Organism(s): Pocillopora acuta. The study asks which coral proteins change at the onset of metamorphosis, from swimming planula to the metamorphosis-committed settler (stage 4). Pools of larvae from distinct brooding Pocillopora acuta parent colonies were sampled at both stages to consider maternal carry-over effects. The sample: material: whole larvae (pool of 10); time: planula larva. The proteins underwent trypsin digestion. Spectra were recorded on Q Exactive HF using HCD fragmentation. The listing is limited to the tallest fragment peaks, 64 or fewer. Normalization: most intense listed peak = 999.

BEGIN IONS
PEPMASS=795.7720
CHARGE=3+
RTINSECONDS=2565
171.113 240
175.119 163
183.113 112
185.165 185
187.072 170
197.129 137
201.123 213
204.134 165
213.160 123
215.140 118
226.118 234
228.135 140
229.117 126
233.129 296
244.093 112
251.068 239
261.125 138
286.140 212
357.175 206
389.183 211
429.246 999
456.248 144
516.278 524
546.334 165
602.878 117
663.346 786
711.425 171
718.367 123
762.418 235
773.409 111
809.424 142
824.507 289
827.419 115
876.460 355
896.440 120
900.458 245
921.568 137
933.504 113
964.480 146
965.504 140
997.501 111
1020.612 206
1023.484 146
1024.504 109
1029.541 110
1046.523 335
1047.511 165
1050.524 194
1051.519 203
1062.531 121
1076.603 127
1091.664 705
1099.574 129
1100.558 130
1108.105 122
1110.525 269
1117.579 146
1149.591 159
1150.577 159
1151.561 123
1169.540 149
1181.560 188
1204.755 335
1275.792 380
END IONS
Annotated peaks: 171.113 (b2); 187.072 (internal-DA); 197.129 (internal-PV); 204.134 (y2); 226.118 (internal-PQ); 286.140 (b3); 357.175 (b4); 429.246 (y4); 456.248 (b5); 516.278 (y5); 546.334 (b11^2); 602.878 (b12^2); 663.346 (y6); 711.425 (b7); 762.418 (y7); 824.507 (b8); 876.460 (y8); 921.568 (b9); 1020.612 (b10); 1023.484 (y9); 1046.523 (y10-CH4SO); 1091.664 (b11); 1099.574 (y21-NH3^2); 1108.105 (y21^2); 1110.525 (y10); 1181.560 (y11); 1204.755 (b12); 1275.792 (b13)
Likeliest peptide: AVDAVVRLPVALASM(ox)NVFSPQGK
Reliability: firm, 99%
Molecular formula: C106H177N29O31S
Theoretical neutral mass: 2384.2886 Da
Precursor mass error: +2.3 ppm
Matched intensity: 60%
Cleavages seen: 18 of 22
Neutral mass: 2384.294 Da
Order not shown by the fragments: A1-V2, V6-R7, P20-Q21, G22-K23